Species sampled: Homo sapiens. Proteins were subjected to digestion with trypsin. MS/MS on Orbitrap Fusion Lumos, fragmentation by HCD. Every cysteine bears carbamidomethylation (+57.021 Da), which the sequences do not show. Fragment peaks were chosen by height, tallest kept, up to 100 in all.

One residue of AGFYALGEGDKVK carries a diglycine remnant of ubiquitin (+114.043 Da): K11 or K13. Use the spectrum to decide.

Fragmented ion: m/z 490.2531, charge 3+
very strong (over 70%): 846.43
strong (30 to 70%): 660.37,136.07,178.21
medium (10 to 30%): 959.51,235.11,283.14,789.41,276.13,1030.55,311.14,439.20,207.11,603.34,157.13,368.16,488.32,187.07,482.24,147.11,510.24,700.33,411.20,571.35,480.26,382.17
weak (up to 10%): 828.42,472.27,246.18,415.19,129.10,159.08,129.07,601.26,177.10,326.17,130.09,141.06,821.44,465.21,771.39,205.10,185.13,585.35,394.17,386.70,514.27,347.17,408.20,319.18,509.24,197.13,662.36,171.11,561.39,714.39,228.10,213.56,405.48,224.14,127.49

The site is K11: AGFYALGEGDK[+114.0429]VK. When tested against y1 at 147.11 and y2 at 246.18, the placement at K11 holds and the placement at K13 does not.

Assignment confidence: very high, 99%
Marked peaks: 129.07 = b2; 129.10 = y1-H2O; 130.09 = y1-NH3; 136.07 = imm. Y; 147.11 = y1; 157.13 = int(AL-CO); 159.08 = int(GE-CO); 171.11 = int(LG); 177.10 = int(GF-CO); 185.13 = int(AL); 187.07 = int(GE); 205.10 = int(GF); 207.11 = int(YA-CO); 235.11 = int(YA); 246.18 = y2; 276.13 = b3; 283.14 = int(FY-CO); 311.14 = int(FY); 368.16 = int(GFY); 382.17 = int(FYA); 411.20 = a4; 415.19 = int(GDK[+114.0429]); 439.20 = b4; 480.26 = y8++; 482.24 = a5; 488.32 = y3; 510.24 = b5; 603.34 = y4; 660.37 = y5; 789.41 = y6; 828.42 = y7-H2O; 846.43 = y7; 959.51 = y8; 1030.55 = y9